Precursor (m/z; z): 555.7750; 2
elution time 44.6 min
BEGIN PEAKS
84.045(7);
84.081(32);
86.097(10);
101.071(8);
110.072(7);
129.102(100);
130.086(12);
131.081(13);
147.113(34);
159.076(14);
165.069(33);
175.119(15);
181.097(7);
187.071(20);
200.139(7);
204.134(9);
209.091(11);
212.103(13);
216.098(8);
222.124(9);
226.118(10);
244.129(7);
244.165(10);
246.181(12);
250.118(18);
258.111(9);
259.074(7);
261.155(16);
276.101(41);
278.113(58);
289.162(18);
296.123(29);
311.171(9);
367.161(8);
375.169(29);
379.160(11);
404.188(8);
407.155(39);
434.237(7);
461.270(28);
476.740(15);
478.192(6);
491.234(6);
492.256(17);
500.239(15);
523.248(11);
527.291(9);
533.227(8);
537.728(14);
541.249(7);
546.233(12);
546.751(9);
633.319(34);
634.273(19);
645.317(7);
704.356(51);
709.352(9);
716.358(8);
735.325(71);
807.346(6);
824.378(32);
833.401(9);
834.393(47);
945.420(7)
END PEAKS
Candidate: SAKN[Deamidated]GYEVNK
Probability correct: 0.85
Alternative assignments: anything else - 0.15
Error: +0.1 ppm
Matched intensity: 26%
Backbone bonds with an ion: 5 of 9
Neutral mass: 1109.535 Da
Order not shown by the fragments: S1-A2, G5-V8
Interpreted peaks:
129.102  y1-H2O
147.113  y1
824.378  y7
84.081  Imm-K-NH3
261.155  y2
476.740  y8 2+
159.076  b2
131.081  a2
130.086  y1-NH3
709.352  y6
367.161  b7-H2O 2+
84.045  Imm-E-H2O
244.129  y2-NH3
807.346  y7-NH3

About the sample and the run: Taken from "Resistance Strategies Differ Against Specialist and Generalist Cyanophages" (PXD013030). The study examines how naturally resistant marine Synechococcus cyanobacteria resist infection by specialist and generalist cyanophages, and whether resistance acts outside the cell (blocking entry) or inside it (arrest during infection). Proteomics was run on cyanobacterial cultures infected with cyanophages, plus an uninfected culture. Sample details: organism: Synechococcus; treatment: cyanophage infection. The proteins had been digested by trypsin. The instrument in this experiment was Q Exactive; ions were fragmented by HCD.